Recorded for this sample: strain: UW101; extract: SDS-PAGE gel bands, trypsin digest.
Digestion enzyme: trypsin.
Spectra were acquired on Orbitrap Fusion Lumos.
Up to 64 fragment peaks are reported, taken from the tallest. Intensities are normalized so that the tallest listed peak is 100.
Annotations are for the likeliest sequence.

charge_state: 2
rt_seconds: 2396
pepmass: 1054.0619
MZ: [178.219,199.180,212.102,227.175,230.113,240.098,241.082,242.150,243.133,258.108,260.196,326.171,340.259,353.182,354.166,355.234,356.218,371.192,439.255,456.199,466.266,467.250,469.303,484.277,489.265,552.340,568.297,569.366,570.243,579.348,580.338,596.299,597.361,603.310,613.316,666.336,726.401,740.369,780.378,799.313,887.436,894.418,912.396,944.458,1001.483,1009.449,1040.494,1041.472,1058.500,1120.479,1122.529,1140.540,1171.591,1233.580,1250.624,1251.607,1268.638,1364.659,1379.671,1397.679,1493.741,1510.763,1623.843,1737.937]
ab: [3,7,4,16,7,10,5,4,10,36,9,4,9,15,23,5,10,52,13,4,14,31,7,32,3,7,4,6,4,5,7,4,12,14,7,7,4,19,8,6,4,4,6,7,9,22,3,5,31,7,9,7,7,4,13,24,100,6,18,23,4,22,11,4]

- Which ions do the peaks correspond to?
  260.20 → y2+ +LK
489.27 → y5+ +GGD
603.31 → y6+ +N
740.37 → y7+ +H
887.44 → y8+ +F
944.46 → y9+ +G
1001.48 → y10+ +G
1058.50 → y11+ +G
1171.59 → y12+ +I
1268.64 → y13+ +P
1397.68 → y14+ +E
1510.76 → y15+ +L
1623.84 → y16+ +L
258.11 → b2+ +QE
371.19 → b3+ +I
484.28 → b4+ +L
597.36 → b5+ +L
1040.49 → y11-H2O+
1041.47 → y11-NH3+
1250.62 → y13-H2O+
1251.61 → y13-NH3+
1379.67 → y14-H2O+
1493.74 → y15-NH3+
240.10 → b2-H2O+
241.08 → b2-NH3+
353.18 → b3-H2O+
354.17 → b3-NH3+
466.27 → b4-H2O+
467.25 → b4-NH3+
579.35 → b5-H2O+
580.34 → b5-NH3+
230.11 → a2+
569.37 → a5+
199.18 → int(IL-CO)
227.18 → int(IL)
243.13 → int(EI)
340.26 → int(ILL)
356.22 → int(EIL)
456.20 → int(GFHN)
469.30 → int(EILL)

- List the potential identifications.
  QEILLLEPIGGGFHNGGDLK
Probability: 0.99

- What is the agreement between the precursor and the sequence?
  Since the calculated m/z is 1054.0628, the error works out to -0.8 ppm.